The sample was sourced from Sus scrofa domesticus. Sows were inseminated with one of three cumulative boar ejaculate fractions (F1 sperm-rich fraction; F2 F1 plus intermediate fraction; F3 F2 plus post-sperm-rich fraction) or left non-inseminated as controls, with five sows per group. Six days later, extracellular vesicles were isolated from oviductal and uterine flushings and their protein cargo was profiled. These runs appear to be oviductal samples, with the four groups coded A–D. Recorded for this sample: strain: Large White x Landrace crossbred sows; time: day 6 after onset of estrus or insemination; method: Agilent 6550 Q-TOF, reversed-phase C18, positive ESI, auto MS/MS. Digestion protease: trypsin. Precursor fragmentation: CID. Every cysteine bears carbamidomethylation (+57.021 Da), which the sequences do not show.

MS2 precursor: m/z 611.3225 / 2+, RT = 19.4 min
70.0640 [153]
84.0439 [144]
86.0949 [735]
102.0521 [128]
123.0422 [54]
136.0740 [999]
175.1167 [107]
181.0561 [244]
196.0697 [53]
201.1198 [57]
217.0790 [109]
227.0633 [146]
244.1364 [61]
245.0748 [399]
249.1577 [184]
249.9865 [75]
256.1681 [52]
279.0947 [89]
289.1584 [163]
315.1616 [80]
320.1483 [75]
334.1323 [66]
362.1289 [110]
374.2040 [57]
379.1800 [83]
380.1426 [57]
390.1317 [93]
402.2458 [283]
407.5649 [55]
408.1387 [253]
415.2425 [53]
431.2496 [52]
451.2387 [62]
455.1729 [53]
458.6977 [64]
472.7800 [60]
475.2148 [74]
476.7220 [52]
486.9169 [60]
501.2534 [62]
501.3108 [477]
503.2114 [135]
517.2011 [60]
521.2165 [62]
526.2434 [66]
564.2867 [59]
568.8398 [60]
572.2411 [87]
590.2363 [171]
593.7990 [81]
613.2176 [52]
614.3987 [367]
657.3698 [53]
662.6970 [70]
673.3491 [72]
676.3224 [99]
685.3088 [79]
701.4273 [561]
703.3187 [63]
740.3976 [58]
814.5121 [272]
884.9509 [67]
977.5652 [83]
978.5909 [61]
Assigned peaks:
84.0439  imm. E-H2O
86.0949  imm. L/I
136.0740  imm. Y
175.1167  y1+
201.1198  int LS
217.0790  a2+
227.0633  b2-H2O+
245.0748  b2+
279.0947  int DY
289.1584  y2+
380.1426  a3+
390.1317  b3-H2O+
402.2458  y3+
408.1387  b3+
501.3108  y4+
503.2114  b4-H2O+
521.2165  b4+
590.2363  b5-H2O+
614.3987  y5+
701.4273  y6+
703.3187  b6-H2O+
814.5121  y7+
977.5652  y8+
ID: EDYLSLVLNR
How sure: very high
Modifications: none
Chemical formula: C54H88N14O18
Calculated monoisotopic mass: 1220.6401 Da
Bond coverage: 8 of 9
Measured neutral mass: 1220.630 Da
Peptide ends: one end was not made by the enzyme
Order taken from the database: E1-D2